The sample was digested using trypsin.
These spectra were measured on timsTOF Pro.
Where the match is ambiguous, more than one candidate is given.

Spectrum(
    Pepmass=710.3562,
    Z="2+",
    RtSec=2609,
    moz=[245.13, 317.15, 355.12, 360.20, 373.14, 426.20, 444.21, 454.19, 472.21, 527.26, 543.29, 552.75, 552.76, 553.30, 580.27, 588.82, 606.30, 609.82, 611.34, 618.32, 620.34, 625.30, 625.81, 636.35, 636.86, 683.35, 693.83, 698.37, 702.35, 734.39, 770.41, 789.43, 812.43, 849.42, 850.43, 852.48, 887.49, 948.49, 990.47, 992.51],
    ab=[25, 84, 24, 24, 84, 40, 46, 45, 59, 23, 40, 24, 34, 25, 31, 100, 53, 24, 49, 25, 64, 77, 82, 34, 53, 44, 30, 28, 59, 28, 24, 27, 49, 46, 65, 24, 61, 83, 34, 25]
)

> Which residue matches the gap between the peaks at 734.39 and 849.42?
The observed gap, 115.03, agrees with the residue mass of aspartate (D), 115.03.

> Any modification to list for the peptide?
Modifications to report: none.

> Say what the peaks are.
360.20 y3 +ANR; 620.34 y5 +FI; 734.39 y6 +N; 849.42 y7 +D; 948.49 y8 +V; 373.14 b3 +EEN; 472.21 b4 +V; 355.12 b3-H2O; 454.19 b4-H2O; 444.21 a4

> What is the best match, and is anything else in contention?
1. EENVVDNFIANR	fairly confident, 90%

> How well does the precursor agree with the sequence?
m/z calculated: 710.3468. Resulting error: +13.3 ppm.

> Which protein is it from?
6-phosphogluconate dehydrogenase, decarboxylating (gnd, A0A4R4GHJ3), residues 40 to 51.

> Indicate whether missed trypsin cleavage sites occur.
It has none.

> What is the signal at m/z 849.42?
m/z 849.42 is due to y7, that is, the last 7 residues (DNFIANR), charge 1+.